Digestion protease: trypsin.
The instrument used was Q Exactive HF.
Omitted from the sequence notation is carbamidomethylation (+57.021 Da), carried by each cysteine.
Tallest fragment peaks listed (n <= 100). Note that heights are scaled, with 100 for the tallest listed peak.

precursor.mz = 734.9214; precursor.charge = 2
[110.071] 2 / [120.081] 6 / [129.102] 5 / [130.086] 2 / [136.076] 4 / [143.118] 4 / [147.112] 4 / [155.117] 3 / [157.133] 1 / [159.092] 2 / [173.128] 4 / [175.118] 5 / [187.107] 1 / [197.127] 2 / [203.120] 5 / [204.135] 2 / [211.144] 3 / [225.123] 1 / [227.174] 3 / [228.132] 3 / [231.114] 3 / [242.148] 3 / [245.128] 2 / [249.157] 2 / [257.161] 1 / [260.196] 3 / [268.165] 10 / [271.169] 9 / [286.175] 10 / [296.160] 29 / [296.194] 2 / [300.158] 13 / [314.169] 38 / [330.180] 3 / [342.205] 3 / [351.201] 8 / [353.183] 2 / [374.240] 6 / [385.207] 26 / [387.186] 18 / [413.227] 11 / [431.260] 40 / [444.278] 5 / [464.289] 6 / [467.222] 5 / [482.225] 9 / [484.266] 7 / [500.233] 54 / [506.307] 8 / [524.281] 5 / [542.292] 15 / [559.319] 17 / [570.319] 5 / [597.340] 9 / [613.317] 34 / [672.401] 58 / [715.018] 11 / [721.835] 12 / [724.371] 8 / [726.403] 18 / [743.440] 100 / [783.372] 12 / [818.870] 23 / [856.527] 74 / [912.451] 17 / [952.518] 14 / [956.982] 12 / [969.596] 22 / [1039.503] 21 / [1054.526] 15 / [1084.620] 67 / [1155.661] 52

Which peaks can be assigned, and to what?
{"y1": 147.112, "y2": 260.196, "y3": 374.240, "y4": 431.260, "y5": 559.319, "y6": 672.401, "y7": 743.440, "y8": 856.527, "y9": 969.596, "y11": 1155.661, "b3": 314.169, "b4": 385.207, "b5": 500.233, "b6": 613.317, "b7": 726.403, "y1-H2O": 129.102, "y1-NH3": 130.086, "y5-NH3": 542.292, "b3-H2O": 296.160, "b5-H2O": 482.225, "a3": 286.175, "internal LL": 227.174, "internal NI": 228.132, "internal LQ": 242.148, "internal SIAD": 387.186}

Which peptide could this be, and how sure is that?
[+42.0106]-ASIADLLALQGNIK
Assignment confidence: very high, 99%

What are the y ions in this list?
y1, y2, y3, y4, y5, y6, y7, y8, y9 and y11.

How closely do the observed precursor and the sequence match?
The expected m/z is 734.9221, making the error -1.0 ppm.

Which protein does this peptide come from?
Protein SDA1 (PPAR00522_LOCUS18756, A0A7S0VHF1, Polytomella parva), residues 2 to 15.